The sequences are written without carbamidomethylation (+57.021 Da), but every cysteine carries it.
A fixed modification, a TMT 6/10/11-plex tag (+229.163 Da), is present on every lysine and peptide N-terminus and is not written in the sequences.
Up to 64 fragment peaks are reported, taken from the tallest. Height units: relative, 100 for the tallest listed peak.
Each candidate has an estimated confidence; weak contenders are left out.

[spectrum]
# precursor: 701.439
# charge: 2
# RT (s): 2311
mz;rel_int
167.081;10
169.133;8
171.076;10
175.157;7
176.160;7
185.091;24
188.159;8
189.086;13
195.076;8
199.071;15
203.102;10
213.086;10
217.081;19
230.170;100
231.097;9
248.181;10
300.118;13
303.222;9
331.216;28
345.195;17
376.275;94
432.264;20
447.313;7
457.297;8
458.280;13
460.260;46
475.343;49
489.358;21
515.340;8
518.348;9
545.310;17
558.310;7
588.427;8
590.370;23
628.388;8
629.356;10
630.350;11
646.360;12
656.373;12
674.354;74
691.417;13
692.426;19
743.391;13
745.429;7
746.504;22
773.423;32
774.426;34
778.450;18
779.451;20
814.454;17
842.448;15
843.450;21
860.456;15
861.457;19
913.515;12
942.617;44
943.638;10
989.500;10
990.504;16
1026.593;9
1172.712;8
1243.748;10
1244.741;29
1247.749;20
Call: TEPVGTVLK, 99%
Mods: only the fixed ones | Molecular formula: C58[13C]8H114N12[15N]2O18 | Calculated mass: 1400.8645 Da | Explained intensity: 38% | Backbone bonds with an ion: 6 of 8 | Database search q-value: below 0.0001 | From protein: Prostaglandin reductase 3 (PTGR3, Q8N4Q0) | Organism: Homo sapiens | Order not shown by the fragments: P3-V4, G5-T6
Fragment ions: cleaved tag = 230.17, y1 = 376.28, b2 = 460.26, y7 = 942.62, b1 = 331.22, y5 = 746.50, y2 = 489.36, a2 = 432.26, precursor-H2O++ = 692.43, b6 = 814.45, b4 = 656.37, b7 = 913.52, a1 = 303.22, b8 = 1026.59, y3 = 588.43, a4 = 628.39

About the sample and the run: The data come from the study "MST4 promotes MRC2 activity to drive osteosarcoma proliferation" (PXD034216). Taxonomy: Homo sapiens. Proteins were digested with trypsin. Fragment spectra were generated by HCD and measured on Orbitrap Fusion.